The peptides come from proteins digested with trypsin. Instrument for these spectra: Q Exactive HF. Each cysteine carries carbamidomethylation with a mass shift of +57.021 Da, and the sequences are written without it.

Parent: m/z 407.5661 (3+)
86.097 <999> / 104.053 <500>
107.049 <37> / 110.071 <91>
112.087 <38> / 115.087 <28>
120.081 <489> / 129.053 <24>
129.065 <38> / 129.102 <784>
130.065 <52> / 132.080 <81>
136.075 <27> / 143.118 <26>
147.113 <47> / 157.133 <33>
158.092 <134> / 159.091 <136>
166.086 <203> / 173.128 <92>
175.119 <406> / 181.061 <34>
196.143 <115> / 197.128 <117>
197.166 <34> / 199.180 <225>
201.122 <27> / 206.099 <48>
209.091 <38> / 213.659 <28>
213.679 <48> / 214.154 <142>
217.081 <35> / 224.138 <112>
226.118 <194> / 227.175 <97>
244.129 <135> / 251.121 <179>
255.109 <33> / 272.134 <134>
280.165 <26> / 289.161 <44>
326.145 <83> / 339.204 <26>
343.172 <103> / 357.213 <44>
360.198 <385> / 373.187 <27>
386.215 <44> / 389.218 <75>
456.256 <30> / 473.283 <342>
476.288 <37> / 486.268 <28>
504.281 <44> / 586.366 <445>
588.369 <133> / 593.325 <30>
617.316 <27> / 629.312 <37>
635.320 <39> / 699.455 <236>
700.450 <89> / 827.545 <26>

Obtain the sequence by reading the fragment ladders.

A precursor at m/z 407.5661 with charge 3+ means a neutral mass of 1219.676 Da.

y ladder, read from the C-terminal end, beginning with water plus a proton (19.018):
y1 175.119: +156.101 = R
y2 289.161: +114.042 = N
y3 360.198: +71.037 = A
y4 473.283: +113.085 = L/I
y5 586.366: +113.083 = L/I
y6 699.455: +113.089 = L/I
y7 827.545: +128.090 = K
Final y -> MH+: 393.14 = an open gap

Sequence with mass gaps: [393.14]KLLLANR. L is written for L/I.

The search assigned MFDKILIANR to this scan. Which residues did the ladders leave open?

393.14: MFD, 393.136 by calculation
Total: 1219.675 Da calculated, 1219.676 Da from the precursor.

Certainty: 99%
Matched peaks:
y1 +R	175.119
y2 +N	289.161
y3 +A	360.198
y4 +I	473.283
y5 +L	586.366
y6 +I	699.455
y7 +K	827.545
b5	635.320
y1-NH3	158.092
y2-NH3	272.134
y3-NH3	343.172
y4-NH3	456.256
b5-H2O	617.316
a2	251.121
internal-IL-CO	199.180
internal-IL	227.175
internal-DK	244.129
internal-DKI	357.213
internal-FDKI	504.281
imm. L/I	86.097
imm. M	104.053
imm. R-NH3	112.087
imm. F	120.081